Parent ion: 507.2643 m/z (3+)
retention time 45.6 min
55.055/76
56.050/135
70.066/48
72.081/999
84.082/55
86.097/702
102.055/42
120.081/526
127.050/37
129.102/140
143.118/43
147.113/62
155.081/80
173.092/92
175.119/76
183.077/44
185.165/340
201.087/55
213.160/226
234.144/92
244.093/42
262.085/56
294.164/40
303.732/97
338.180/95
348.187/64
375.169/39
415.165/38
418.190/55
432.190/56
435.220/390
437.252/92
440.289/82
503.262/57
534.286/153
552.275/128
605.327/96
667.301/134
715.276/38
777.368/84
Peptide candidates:
- IVLNM[Oxidation]GVGDAVSNSK - 99%
Modified residues: oxidation on M5; Error: -0.1 ppm; Protein's organism: Fructobacillus tropaeoli; Residues whose order the peaks leave open: I1-V2, L3-N4, M5-V7, G8-D9
Peak assignments: y1 147.113, y2 234.144, y3 348.187, y4 435.220, y5 534.286, y6 605.327, y8 777.368, b2 213.160, b4 440.289, y1-H2O 129.102, y4-NH3 418.190, y6-H2O^2 294.164, a2 185.165, internal GDA 244.093, internal NM[Oxidation] 262.085, internal LNM[Oxidation] 375.169, internal LNM[Oxidation]G 432.190, imm. V 72.081, imm. K-NH3 84.082, imm. L/I 86.097

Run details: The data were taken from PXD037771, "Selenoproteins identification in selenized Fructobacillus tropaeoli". Sampled organism(s): Fructobacillus tropaeoli. Sample details: strain: CRL 2034; material: cell-free extract; medium: MRSf; time: 24 h growth; extract: size-exclusion chromatography selenium peak fraction, trypsin digest. Protein cleavage by trypsin. Mass spectrometer Q Exactive HF, fragmentation HCD.